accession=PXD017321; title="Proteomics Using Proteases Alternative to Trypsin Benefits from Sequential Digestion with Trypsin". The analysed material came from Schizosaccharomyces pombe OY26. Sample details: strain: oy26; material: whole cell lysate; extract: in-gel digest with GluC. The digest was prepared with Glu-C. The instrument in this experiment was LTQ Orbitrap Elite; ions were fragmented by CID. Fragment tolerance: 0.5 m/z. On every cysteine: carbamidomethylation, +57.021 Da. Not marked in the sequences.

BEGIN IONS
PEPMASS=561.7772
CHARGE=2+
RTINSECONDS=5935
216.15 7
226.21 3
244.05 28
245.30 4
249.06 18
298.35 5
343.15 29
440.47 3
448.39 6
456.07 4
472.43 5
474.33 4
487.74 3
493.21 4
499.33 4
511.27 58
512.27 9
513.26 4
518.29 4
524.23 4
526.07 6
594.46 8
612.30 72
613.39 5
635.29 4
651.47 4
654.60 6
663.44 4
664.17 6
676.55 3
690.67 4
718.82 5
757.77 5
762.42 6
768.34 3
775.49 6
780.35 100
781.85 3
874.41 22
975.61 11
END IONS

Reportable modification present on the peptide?
No modifications to list.

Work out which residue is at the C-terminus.
Glutamate, written E.

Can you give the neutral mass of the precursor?
1121.540 Da, which is the difference m/z − 1.00728 multiplied by 2.

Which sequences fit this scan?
{"GWVPATYVTE": "99%"}

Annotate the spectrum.
780.35 y7+ | 612.30 y5+ | 511.27 y4+ or b5+ | 343.15 b3+ | 244.05 b2+ | 874.41 b8+ | 249.06 y2+ | 975.61 b9+ | 216.15 a2+ | 775.49 b7+ | 762.42 y7-H2O+ | 613.39 y5+ isotope | 226.21 b2-H2O+

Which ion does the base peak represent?
The peak at m/z 780.35 is assigned to y7+, which represents the last 7 residues (PATYVTE), charge 1+.

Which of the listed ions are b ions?
b2, b3, b7, b8 and b9.

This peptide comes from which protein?
Myosin-1 (myo1, Q9Y7Z8), residues 1153 to 1162.